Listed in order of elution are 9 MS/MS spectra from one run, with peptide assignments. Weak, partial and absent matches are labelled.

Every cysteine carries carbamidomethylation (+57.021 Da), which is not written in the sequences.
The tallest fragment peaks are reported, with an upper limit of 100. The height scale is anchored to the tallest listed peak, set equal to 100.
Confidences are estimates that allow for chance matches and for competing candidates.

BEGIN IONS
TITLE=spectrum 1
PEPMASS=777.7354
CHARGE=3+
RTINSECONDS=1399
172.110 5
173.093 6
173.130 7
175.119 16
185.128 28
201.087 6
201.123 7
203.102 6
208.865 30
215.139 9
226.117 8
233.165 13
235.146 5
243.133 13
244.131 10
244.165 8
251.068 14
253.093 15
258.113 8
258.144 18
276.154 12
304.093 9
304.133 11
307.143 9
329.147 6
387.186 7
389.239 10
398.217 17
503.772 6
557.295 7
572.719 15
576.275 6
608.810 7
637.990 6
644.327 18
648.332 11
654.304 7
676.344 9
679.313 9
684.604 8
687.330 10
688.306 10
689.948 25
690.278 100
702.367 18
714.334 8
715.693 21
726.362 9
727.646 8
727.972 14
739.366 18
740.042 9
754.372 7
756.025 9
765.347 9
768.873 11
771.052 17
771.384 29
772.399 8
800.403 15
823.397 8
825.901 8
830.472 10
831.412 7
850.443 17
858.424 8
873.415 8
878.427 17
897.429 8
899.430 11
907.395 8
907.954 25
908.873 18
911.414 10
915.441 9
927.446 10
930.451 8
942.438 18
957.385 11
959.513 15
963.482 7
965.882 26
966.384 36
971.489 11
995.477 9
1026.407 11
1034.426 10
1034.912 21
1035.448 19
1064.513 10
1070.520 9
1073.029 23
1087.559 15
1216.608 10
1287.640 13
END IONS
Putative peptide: no reliable match
Observed mass: 2330.184 Da

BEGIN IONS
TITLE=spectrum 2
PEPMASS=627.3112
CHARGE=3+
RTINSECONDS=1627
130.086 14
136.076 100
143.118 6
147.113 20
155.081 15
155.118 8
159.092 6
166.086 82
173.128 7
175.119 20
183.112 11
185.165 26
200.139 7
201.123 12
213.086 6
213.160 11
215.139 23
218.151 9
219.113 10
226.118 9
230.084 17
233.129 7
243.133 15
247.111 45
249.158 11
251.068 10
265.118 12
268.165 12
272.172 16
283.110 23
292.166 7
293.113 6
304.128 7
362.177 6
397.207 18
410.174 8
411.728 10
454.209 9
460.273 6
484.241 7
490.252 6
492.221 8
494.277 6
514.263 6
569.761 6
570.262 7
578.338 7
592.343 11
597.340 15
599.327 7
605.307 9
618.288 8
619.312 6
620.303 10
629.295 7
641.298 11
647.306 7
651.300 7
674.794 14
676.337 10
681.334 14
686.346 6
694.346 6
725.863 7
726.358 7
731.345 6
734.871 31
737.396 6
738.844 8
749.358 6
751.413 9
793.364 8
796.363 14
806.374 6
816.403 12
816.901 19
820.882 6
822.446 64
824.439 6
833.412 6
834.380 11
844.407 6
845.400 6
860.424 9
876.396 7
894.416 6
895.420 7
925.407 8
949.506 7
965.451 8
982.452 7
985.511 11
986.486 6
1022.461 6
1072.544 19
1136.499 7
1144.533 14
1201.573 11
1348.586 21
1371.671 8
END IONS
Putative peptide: LVGTDLHGNEYYETIR
Chance of being right: 55%
Not ruled out: none
Observed mass: 1878.912 Da
Peak identities: immonium Y 136.076, y1 175.119, a2 185.165, b2 213.160, b8++ 397.207, y10++ 641.298, y14++ 834.380, y6 844.407, y9 1144.533

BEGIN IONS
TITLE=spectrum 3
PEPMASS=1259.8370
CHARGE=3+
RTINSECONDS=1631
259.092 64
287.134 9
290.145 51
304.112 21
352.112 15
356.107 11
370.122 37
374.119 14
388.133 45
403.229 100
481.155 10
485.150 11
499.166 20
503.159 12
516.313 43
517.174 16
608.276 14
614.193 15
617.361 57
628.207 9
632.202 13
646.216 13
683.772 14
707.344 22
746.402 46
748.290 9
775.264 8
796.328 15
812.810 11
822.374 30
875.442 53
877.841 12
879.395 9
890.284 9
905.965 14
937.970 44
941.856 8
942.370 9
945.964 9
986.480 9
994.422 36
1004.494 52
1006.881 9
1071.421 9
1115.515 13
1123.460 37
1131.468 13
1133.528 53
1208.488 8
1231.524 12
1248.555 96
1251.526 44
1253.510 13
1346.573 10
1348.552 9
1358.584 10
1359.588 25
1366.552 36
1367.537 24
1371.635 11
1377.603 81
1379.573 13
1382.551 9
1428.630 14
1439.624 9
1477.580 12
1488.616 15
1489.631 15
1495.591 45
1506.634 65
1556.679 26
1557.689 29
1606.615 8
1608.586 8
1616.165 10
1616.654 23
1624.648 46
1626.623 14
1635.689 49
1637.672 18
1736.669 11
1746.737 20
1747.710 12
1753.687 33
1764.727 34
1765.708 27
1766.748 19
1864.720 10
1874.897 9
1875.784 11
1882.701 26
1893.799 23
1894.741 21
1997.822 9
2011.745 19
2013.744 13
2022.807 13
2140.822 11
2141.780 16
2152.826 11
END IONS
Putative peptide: not identified
Observed mass: 3776.489 Da

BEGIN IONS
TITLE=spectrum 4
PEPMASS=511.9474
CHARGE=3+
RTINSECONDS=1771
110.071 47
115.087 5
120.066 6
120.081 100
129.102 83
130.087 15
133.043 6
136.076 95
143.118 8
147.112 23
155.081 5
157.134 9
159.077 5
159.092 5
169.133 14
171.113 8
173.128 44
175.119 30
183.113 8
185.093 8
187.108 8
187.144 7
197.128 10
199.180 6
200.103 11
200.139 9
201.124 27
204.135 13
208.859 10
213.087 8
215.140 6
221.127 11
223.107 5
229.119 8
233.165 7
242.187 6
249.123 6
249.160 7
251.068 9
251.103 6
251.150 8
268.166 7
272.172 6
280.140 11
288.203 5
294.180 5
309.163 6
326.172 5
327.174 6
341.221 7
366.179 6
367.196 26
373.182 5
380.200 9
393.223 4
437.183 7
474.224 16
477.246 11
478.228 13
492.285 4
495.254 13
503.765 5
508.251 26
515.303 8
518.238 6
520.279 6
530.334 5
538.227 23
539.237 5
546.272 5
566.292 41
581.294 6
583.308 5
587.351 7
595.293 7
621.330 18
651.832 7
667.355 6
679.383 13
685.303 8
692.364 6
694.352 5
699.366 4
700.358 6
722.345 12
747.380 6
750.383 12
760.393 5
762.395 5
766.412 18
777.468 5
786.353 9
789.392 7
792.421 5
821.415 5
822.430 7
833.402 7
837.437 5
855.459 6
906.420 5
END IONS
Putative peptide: IKLYSYSLAQYGK
Chance of being right: 99%
Not ruled out: none
Bonds covered: 8 of 12
Observed mass: 1532.820 Da
Peak identities: y1-H2O 129.102, y1-NH3 130.087, immonium Y 136.076, y1 147.112, b3-H2O++ 169.133, y2-NH3 187.108, y2 204.135, b2 242.187, b5-H2O++ 294.180, y3 367.196, y4-H2O 477.246, y4-NH3 478.228, y4 495.254, y5 566.292, b5-H2O 587.351, y7 766.412, b7 855.459
Apparently also in the isolation window: AAHLDIETFTM(ox)DR, charge 3, m/z 512.58; its peaks: y1 175.119, b3 280.140, b4 393.223, y3 437.183, b5 508.251, y4 538.227, b6 621.330

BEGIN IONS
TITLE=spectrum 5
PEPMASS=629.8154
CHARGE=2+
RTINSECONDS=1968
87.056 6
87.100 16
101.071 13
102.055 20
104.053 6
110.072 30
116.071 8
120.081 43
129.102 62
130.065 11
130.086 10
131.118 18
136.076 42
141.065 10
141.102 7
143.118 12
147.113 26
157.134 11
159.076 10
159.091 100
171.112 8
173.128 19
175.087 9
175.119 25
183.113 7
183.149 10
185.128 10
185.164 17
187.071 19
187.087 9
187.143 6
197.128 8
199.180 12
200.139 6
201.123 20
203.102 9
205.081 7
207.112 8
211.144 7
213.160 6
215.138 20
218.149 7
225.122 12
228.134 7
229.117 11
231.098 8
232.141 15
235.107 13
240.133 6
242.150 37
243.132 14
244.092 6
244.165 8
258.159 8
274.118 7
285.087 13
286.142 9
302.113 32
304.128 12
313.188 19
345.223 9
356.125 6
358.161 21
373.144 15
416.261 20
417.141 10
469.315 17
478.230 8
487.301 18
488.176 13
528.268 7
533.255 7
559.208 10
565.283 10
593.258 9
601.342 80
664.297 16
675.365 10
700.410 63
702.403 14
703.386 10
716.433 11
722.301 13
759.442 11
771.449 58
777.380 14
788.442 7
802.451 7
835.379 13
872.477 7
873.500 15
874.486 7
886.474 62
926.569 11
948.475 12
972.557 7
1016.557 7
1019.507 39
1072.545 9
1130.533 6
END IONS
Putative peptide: none found
Observed mass: 1257.616 Da

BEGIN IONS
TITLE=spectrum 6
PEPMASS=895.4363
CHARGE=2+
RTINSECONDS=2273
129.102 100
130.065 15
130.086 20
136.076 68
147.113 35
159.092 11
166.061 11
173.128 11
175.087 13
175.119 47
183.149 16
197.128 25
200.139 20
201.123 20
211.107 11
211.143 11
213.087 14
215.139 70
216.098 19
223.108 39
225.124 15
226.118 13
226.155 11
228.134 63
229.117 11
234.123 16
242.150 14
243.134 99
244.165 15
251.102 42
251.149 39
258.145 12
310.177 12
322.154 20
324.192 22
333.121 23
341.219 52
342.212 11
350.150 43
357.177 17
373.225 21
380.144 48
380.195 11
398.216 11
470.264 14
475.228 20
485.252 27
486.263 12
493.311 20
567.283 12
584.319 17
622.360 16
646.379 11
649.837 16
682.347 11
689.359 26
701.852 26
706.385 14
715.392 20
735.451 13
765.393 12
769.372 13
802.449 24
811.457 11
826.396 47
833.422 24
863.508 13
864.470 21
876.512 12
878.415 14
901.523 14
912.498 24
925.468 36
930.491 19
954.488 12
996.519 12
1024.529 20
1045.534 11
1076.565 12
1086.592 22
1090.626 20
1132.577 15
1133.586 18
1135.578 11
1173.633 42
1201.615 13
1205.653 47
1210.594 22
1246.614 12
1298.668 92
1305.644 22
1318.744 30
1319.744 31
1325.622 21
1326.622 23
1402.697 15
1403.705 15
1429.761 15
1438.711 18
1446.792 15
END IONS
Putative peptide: no reliable match
Observed mass: 1788.858 Da

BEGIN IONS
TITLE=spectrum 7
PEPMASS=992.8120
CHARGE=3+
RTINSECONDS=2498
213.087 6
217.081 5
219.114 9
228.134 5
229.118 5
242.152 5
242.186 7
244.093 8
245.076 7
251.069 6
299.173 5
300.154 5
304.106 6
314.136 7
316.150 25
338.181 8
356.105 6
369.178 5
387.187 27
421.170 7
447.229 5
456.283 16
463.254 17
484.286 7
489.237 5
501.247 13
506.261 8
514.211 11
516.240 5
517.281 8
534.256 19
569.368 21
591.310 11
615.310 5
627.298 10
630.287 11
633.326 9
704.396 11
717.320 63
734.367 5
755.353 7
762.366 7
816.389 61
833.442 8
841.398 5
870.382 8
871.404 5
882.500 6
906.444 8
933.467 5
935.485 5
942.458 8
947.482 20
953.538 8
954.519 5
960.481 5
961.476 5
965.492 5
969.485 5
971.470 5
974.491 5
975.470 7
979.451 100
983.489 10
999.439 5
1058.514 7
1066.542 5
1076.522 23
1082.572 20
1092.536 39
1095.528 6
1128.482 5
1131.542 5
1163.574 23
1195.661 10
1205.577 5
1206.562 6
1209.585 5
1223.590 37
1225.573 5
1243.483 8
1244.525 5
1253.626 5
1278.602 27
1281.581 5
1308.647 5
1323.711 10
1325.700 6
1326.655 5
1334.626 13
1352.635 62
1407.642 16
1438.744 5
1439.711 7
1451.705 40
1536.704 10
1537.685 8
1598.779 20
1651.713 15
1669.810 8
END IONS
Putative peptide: unknown
Observed mass: 2975.414 Da
Part of the spectrum fits: SDIAFVEFENELQSGTAK, charge 2, m/z 992.99; its peaks: b3 316.150, b4 387.187, y5 463.254, b5 534.256, y6 591.310, b6 633.326, y7 704.396, b7 762.366, y8 833.442, y9 947.482, y10 1076.522, y11 1223.590, y12 1352.635, y13 1451.705, y14 1598.779, y15 1669.810

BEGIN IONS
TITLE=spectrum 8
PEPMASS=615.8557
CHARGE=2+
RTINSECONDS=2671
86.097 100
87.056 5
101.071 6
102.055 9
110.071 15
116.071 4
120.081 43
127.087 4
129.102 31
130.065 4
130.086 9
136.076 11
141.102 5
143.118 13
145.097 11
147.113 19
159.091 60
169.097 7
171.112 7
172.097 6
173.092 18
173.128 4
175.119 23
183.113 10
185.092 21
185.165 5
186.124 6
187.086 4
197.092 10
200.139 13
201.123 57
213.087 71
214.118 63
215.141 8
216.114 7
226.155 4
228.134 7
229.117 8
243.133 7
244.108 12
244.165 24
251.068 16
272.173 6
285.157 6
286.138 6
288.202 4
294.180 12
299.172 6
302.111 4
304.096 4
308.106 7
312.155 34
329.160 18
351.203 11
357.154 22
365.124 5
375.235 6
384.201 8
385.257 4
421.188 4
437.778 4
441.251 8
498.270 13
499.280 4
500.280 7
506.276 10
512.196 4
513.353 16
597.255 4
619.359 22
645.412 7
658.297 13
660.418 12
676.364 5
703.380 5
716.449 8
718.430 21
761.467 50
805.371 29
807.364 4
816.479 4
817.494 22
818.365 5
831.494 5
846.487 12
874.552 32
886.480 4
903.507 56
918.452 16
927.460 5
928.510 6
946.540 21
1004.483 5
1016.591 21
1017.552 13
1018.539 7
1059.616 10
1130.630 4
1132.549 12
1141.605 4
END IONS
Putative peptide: VNIGQVIMSLR picked at isotope +1
Chance of being right: 90%
Not ruled out: none
Bonds covered: 10 of 10
Observed mass: 1229.697 Da (M+1 peak)
Peak identities: immonium L/I 86.097, immonium N 87.056, immonium Q 101.071, y1 175.119, a2 186.124, b2-NH3 197.092, b2 214.118, internal NIG 285.157, y2 288.202, internal IGQ 299.172, y6-NH3++ 351.203, y3 375.235, y4 506.276, y5 619.359, y6 718.430, y7 846.487, y8-NH3 886.480, y8 903.507, y9 1016.591, y10 1130.630
Apparently also in the isolation window: TAIETAMLLLR, charge 2, m/z 616.36; its peaks: b2 173.092, y5 645.412, y6 716.449, y7 817.494, y8 946.540, y9 1059.616

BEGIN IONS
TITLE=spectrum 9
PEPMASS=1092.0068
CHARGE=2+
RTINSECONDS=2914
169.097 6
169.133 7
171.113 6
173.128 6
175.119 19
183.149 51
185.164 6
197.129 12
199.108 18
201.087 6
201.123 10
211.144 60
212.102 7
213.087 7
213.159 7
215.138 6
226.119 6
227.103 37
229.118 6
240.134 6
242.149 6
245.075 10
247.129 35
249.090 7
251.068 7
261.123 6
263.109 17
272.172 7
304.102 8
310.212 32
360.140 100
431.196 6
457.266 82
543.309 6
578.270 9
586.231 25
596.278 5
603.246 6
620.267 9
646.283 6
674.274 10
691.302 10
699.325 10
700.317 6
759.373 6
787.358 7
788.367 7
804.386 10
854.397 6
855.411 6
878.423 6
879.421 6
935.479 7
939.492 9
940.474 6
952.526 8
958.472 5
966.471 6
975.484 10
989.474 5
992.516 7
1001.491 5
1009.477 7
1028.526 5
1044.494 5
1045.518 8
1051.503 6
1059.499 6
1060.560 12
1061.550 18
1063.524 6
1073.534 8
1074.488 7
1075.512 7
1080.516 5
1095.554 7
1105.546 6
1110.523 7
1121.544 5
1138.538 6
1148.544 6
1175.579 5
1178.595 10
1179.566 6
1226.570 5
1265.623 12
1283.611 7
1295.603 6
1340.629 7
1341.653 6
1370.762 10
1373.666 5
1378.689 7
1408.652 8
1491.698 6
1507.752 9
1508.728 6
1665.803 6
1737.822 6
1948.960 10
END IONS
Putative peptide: not identified
Observed mass: 2181.999 Da

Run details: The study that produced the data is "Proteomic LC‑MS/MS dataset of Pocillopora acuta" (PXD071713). This one is from Pocillopora acuta. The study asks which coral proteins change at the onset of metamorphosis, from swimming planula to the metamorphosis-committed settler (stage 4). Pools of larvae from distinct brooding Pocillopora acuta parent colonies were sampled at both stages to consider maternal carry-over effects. Enzymatic digestion was performed using trypsin. Peptides were fragmented with HCD and the spectra were recorded on Q Exactive HF.